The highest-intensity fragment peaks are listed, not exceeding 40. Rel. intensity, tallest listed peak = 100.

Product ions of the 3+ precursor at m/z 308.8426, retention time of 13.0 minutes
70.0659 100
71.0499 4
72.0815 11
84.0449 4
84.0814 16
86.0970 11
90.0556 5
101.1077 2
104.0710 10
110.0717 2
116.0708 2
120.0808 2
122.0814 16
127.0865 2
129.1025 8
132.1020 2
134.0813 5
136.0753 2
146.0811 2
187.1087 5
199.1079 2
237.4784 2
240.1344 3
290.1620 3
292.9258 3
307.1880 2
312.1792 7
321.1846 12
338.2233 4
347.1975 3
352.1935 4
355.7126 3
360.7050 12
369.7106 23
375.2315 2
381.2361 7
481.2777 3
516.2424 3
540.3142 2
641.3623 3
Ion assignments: {"90.0556": "y1 +A", "187.1087": "y2 +P", "641.3623": "b6", "321.1846": "b6++", "369.7106": "b7++ +P", "240.1344": "b2-H2O", "312.1792": "b6-H2O++", "360.7050": "b7-H2O++", "101.1077": "a1", "199.1079": "int(PT)", "70.0659": "immonium P", "84.0449": "immonium E-H2O", "84.0814": "immonium K-NH3"}
Suggested sequence: KEKPTGPPA (60%) / KEGKPTPPA (5%) / other (35%)
Different peptides fit this precursor.
Precursor neutral mass: 923.506 Da

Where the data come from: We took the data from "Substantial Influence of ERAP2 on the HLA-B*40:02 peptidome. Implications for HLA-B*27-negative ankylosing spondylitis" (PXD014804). Sample origin: Homo sapiens. The study asks how the aminopeptidase ERAP2 shapes the peptide repertoire presented by HLA-B*40:02, an MHC class I allele linked to ankylosing spondylitis. HLA-B*40:02-bound peptides from wild-type and CRISPR ERAP2-knockout C1R-B*40:02 transfectant cells were compared by label-free quantitative LC-MS/MS, with three independent preparations per cell line. The sample: strain: HMy2.C1R transfected with HLA-B*40:02; material: B lymphoblastoid cells; extract: HLA class I-bound peptides (W6/32 immunoaffinity, acid elution). The analysis was done without digesting the sample with a protease. Spectra from Q Exactive, fragmentation method HCD.